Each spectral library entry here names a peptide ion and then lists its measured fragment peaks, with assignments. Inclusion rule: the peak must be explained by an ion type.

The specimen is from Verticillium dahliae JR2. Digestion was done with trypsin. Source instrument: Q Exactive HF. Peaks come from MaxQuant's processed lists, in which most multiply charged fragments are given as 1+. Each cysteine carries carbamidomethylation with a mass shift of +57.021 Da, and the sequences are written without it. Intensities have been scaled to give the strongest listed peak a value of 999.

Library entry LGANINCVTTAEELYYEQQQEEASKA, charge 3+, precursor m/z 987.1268
mz:216.134 ab:398 = int. SK
mz:218.150 ab:555 = y2
mz:241.081 ab:195 = int. EE-H2O
mz:257.125 ab:196 = int. QQ
mz:259.092 ab:373 = int. EE
mz:293.113 ab:247 = int. YE
mz:330.129 ab:259 = int. AEE
mz:356.194 ab:283 = b4
mz:376.219 ab:588 = y4
mz:452.252 ab:165 = b5-NH3
mz:469.278 ab:278 = b5
mz:634.305 ab:454 = y6
mz:745.342 ab:265 = y7-NH3
mz:762.364 ab:379 = y7
mz:825.393 ab:267 = b8-NH3
mz:842.423 ab:360 = b8
mz:873.393 ab:294 = y8-NH3
mz:890.424 ab:323 = y8
mz:943.465 ab:224 = b9
mz:1001.459 ab:367 = y9-NH3
mz:1018.478 ab:495 = y9
mz:1026.500 ab:262 = b10-H2O
mz:1115.555 ab:260 = b11
mz:1129.511 ab:245 = y10-H2O
mz:1147.522 ab:702 = y10
mz:1244.595 ab:432 = b12
mz:1293.566 ab:183 = y11-NH3
mz:1310.584 ab:999 = y11
mz:1373.635 ab:698 = b13
mz:1473.646 ab:545 = y12
Match confidence: confident

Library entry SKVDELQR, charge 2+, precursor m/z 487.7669
mz:84.081 ab:396 = Imm-K-NH3
mz:175.120 ab:327 = y1
mz:198.124 ab:109 = b2-H2O
mz:199.107 ab:114 = b2-NH3
mz:216.134 ab:832 = b2
mz:297.191 ab:87 = b3-H2O
mz:315.202 ab:327 = b3
mz:545.303 ab:341 = y4
mz:660.325 ab:782 = y5
mz:759.401 ab:999 = y6
Match confidence: confident